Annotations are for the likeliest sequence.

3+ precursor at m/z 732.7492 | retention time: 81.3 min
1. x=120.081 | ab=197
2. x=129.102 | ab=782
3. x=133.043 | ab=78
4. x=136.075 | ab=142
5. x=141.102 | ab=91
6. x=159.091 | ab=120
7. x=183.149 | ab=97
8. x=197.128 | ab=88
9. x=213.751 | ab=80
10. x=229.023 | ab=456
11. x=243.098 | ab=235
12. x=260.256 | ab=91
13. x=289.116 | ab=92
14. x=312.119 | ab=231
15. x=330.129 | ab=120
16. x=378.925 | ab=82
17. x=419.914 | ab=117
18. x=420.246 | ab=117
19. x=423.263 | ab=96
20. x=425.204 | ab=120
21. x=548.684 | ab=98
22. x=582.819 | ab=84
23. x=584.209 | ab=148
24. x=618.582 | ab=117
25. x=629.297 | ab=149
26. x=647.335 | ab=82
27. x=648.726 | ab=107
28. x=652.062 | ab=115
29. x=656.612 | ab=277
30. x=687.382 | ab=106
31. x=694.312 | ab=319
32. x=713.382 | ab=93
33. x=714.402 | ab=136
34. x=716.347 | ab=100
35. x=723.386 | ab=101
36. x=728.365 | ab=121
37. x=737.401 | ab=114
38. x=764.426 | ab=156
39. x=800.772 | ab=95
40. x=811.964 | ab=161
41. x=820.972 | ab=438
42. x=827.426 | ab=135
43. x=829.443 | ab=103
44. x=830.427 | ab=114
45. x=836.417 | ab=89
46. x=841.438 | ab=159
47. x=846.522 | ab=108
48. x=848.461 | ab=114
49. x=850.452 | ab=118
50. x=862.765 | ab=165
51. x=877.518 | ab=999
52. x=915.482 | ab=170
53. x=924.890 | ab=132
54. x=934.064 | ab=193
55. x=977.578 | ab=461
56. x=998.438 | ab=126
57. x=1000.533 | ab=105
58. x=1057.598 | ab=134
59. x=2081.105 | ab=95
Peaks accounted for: 423.26 -> y8++ | 1057.60 -> y10 | 764.43 -> y14++ | 820.97 -> y15++ | 877.52 -> y16++ | 934.06 -> y17++ | 977.58 -> y18++ | 243.10 -> b2 | 330.13 -> b3 | 811.96 -> y15-H2O++ | 312.12 -> b3-H2O | 425.20 -> b4-H2O
Rank 1: [+42.0106]-AESIIIRVQSPDGVKRITAT, 90%
Precursor mass error: -0.7 ppm | Backbone bonds with an ion: 7 of 19 | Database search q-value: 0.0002 | Organism: Homo sapiens | Neutral mass: 2195.226 Da

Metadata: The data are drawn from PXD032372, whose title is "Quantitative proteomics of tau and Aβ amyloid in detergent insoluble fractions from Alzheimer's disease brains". The biological material was derived from Homo sapiens. The sample: material: frontal cortex; clinical group: Alzheimer's disease. Digest: Lys-N. Spectra from Orbitrap Eclipse, fragmentation method HCD.